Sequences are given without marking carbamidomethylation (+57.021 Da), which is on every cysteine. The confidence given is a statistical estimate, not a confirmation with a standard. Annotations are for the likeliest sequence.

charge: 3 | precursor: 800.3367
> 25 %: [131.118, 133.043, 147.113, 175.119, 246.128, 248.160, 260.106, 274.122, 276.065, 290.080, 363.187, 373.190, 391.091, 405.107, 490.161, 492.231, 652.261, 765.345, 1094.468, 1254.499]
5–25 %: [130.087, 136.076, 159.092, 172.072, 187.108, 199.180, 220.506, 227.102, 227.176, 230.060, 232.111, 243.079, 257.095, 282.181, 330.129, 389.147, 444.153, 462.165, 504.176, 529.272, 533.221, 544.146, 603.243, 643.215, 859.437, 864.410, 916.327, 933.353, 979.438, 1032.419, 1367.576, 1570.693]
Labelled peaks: 147.113: y1; 248.160: y2; 363.187: y3; 492.231: y4; 652.261: y5; 765.345: y6; 864.410: y7; 979.438: y8; 1094.468: y9; 1254.499: y10; 1367.576: y11; 260.106: b2; 373.190: b3; 533.221: b4; 933.353: b8; 1032.419: b9; 130.087: y1-NH3; 916.327: b8-NH3; 232.111: a2; 172.072: internal NG; 246.128: internal CI-CO; 274.122: internal CI; 276.065: internal CD; 290.080: internal CE; 330.129: internal DDV; 389.147: internal ICD; 391.091: internal CDD; 405.107: internal CED; 490.161: internal CDDV; 504.176: internal LCDD; 133.043: imm C(cam)
First choice: VCICDNGNVLCDDVICEDTK 0.99
Modifications: only the fixed ones
Calculated monoisotopic mass: 2397.9909 Da
Mass error: -1.1 ppm
Explained intensity: 76%
Bonds covered: 15 of 19
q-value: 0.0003
Protein: Collagen type I alpha 1 chain (COL1A1, A0A9L0RB71)
Species: Equus caballus
Order not fixed by the main ion series: V1-C2, D5-N8

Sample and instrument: The sample is from Equus caballus. The sample: material: synovial fluid; health: osteochondrosis; extract: ProteoMiner low-abundance protein enrichment, on-bead tryptic digest. Peptides were produced with trypsin as the protease. The mass spectrometer was Q Exactive.